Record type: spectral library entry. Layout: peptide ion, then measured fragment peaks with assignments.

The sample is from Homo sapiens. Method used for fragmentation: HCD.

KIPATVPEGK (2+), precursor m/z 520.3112
* 129.103;88 (y1-H2O)
* 141.102;2 (int. PA-CO)
* 149.045;4
* 169.098;4 (int. PA)
* 186.124;2 (y2-H2O)
* 197.165;12
* 204.135;11 (y2)
* 221.086;2
* 223.064;1
* 224.176;4 (b2-H2O)
* 225.160;2 (b2-NH3)
* 227.104;1 (int. PE)
* 242.186;24 (b2)
* 270.146;1 (int. PAT)
* 281.051;9
* 283.051;2
* 299.062;17
* 301.059;5
* 302.135;1
* 344.977;2
* 351.204;3
* 359.030;2
* 360.029;2
* 369.212;3 (int. PATV)
* 370.688;1
* 390.716;1 (y8-H2O++)
* 399.722;11 (y8++)
* 412.220;2 (y4-H2O)
* 414.272;1
* 415.036;3
* 416.038;4
* 417.036;3
* 430.230;27 (y4)
* 529.298;2 (y5)
* 577.298;1
* 595.308;2 (int. PATVPE)
* 610.397;2 (b6)
* 630.347;6 (y6)
* 643.316;1
* 670.338;1
* 701.384;5 (y7)
* 740.365;3
* 780.430;3 (y8-H2O)
* 798.437;100 (y8)
* 836.484;3 (b8)
* 911.522;7 (y9)
Certainty: almost certain